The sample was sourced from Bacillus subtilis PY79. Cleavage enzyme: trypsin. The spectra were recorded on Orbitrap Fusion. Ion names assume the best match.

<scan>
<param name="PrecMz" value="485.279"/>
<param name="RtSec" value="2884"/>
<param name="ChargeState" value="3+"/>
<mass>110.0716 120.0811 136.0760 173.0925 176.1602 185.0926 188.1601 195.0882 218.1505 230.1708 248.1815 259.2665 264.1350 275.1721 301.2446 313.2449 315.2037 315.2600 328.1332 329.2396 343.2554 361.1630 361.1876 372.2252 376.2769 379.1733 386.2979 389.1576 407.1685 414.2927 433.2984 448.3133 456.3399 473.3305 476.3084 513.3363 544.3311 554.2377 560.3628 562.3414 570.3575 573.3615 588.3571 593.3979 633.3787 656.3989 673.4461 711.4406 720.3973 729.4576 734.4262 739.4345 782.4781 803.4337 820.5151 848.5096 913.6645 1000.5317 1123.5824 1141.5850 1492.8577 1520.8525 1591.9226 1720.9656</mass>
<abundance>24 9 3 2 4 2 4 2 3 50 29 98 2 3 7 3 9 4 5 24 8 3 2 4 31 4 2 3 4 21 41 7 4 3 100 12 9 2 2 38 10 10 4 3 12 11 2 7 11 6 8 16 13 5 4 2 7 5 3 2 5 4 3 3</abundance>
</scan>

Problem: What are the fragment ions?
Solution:
  120.0811 Imm-F
  173.0925 internal TA
  230.1708 cleaved tag
  301.2446 a1
  329.2396 b1
  376.2769 y1
  433.2984 y2
  448.3133 a2
  476.3084 b2
  544.3311 y3-H2O
  562.3414 y3
  573.3615 b3
  633.3787 y4
  656.3989 b4-CH4SO
  720.3973 b4
  734.4262 y5
  803.4337 b5-H2O

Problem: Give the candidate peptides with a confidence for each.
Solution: (+229.16)-VFPM(+15.99)TAEGK(+229.16)
Reliability: strong

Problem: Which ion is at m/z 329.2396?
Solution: It is b1 at m/z 329.2396: the first residue (V), charge 1+.

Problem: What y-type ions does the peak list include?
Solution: y1, y2, y3, y4 and y5.

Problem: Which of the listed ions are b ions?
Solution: b1, b2, b3 and b4.